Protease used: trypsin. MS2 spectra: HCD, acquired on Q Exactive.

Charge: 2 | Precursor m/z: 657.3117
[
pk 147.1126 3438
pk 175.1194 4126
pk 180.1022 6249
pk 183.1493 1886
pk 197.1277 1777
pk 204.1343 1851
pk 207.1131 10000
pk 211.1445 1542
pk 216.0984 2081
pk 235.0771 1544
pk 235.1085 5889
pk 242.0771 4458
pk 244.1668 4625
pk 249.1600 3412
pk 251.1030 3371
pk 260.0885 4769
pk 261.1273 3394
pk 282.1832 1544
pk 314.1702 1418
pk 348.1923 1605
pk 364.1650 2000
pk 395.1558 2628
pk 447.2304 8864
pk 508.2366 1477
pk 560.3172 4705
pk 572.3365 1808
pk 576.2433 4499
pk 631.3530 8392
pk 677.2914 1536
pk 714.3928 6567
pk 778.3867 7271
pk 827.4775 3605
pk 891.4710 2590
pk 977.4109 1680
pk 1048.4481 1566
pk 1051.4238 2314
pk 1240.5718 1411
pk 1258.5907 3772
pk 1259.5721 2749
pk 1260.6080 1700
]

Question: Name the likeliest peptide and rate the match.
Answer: GSDYLM[+15.9949]ALGSQR (almost certain, 99%)

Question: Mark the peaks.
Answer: {"y1+": 175.1194, "b3-H2O+": 242.0771, "b3+": 260.0885, "y4+": 447.2304, "y5+": 560.3172, "y6+": 631.3530, "y7-CH4SO+": 714.3928, "y7+": 778.3867, "y8-CH4SO+": 827.4775, "y8+": 891.4710}
Probably mixed in: AYLM[+15.9949]SQPLAYHTPDC[+57.0215]GK, 3+, precursor 656.64. Ions: y1+ 147.1126, y2+ 204.1343, b2+ 235.1085, b3+ 348.1923, y3+ 364.1650, y5+ 576.2433, y6+ 677.2914, y8+ 977.4109, y9+ 1048.4481, y11+ 1258.5907